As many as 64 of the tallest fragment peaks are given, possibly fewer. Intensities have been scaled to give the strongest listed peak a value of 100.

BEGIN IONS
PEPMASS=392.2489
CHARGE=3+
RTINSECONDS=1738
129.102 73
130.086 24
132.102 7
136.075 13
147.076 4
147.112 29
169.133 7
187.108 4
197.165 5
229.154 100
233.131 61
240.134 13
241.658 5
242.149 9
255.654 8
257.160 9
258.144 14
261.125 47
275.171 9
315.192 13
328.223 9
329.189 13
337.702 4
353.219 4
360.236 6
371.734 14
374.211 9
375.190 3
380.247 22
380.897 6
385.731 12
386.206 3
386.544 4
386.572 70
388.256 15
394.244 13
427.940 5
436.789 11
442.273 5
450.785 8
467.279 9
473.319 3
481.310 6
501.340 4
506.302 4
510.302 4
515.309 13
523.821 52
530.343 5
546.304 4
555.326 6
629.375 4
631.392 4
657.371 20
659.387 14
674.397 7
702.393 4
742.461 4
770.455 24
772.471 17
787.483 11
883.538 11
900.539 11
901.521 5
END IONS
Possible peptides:
* KIREFILQK	very high
Monoisotopic mass: 1173.7234 Da | Intensity explained: 51% | Bond coverage: 6 of 8 | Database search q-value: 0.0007 | From protein: Vacuolar protein sorting-associated protein 52 homolog (VPS52, Q8N1B4) | Stretches of unproven order: R3-F5
Assigned peaks: 129.102 = y1-H2O; 130.086 = y1-NH3; 147.112 = y1; 242.149 = internal LQ; 255.654 = b4-NH3(2+); 257.160 = y2-H2O; 258.144 = y2-NH3; 275.171 = y2; 329.189 = b5-NH3(2+); 337.702 = b5(2+); 385.731 = b6-NH3(2+); 386.572 = precursor-NH3(3+); 388.256 = y3; 394.244 = b6(2+); 442.273 = b7-NH3(2+); 450.785 = b7(2+); 467.279 = y7(2+); 501.340 = y4; 506.302 = b8-NH3(2+); 510.302 = b4-NH3; 515.309 = y8-NH3(2+); 523.821 = y8(2+); 546.304 = internal IREF; 657.371 = b5-NH3; 674.397 = b5; 770.455 = b6-NH3; 787.483 = b6; 883.538 = b7-NH3

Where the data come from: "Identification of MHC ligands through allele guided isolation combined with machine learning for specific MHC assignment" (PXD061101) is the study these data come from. Species: Homo sapiens. Sample details: strain: LP-1; material: cell line MHC class I immunopeptides; extract: 50% acetonitrile C18 elution. These peptides were analyzed without prior protease digestion. Instrument = Q Exactive; fragmentation = HCD.